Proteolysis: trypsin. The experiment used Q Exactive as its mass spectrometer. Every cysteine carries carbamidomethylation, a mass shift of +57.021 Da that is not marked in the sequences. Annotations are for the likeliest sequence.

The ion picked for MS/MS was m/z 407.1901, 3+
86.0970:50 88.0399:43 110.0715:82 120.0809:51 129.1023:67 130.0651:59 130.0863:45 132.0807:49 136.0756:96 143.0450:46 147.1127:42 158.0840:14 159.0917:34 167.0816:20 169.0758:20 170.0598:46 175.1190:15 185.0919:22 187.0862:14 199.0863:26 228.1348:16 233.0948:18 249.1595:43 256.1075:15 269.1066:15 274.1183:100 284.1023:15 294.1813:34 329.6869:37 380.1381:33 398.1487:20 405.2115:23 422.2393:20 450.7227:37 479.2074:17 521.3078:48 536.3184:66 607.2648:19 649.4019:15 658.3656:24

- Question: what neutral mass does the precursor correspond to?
  1218.548 Da, from (m/z − 1.00728) × 3.

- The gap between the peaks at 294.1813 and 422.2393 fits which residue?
  The match is glutamine (Q): gap 128.0580, residue mass 128.0586.

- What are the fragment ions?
  a2	274.1183
imm H	110.0715
y1-18	129.1023
imm F	120.0809
y4	521.3078
y1-17	130.0863
a1	88.0399
y1	147.1127
y5^2	329.6869
y7-18^2	450.7227
y2	294.1813
imm W	159.0917
EMH-18 internal	380.1381
y5	658.3656
y3-17	405.2115
EMH internal	398.1487
y3	422.2393
VQ internal	228.1348
b2-18	284.1023
MH internal	269.1066

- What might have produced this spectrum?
  1) DWEMHVQFK (almost certain, 99%)

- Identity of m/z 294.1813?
  m/z 294.1813 represents y2, namely the last 2 residues (FK), charge 1+.

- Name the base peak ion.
  m/z 274.1183 represents a2, namely the first 2 residues (DW), charge 1+, minus CO.